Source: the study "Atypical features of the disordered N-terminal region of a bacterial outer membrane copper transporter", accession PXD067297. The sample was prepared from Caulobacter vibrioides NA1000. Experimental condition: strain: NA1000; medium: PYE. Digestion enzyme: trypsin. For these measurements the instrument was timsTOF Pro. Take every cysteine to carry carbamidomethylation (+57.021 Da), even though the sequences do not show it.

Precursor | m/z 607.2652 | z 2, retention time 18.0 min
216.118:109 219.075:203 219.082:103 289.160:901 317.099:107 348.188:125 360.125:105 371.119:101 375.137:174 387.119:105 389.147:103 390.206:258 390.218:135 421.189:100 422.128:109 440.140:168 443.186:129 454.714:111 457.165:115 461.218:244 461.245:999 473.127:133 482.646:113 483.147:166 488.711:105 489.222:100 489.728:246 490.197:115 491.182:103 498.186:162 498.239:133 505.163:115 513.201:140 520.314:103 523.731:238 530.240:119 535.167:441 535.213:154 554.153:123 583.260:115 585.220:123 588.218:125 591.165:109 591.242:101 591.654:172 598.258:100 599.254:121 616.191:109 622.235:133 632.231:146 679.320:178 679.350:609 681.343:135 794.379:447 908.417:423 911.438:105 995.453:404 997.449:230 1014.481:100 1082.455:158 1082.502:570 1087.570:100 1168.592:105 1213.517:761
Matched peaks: 289.160 (y3), 390.206 (y4), 461.245 (y5), 679.350 (y7), 794.379 (y8), 908.417 (y9), 454.714 (y9++), 995.453 (y10), 498.239 (y10++), 1082.502 (y11), 219.082 (b2), 489.222 (y10-H2O++), 588.218 (b6-H2O), 598.258 (precursor-H2O++), 1213.517 (precursor)
Peptide: MSSNDAFATGGR
Chance of being right: 99%
Modified residues: none
Molecular formula: C48H76N16O19S
Calculated monoisotopic mass: 1212.5193 Da
Precursor mass error: -2.9 ppm
Intensity explained: 47%
Backbone bonds with an ion: 8 of 11
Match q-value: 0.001
Protein: TolR protein (tolR, A0A0H3CEM6)
Residues: 3-14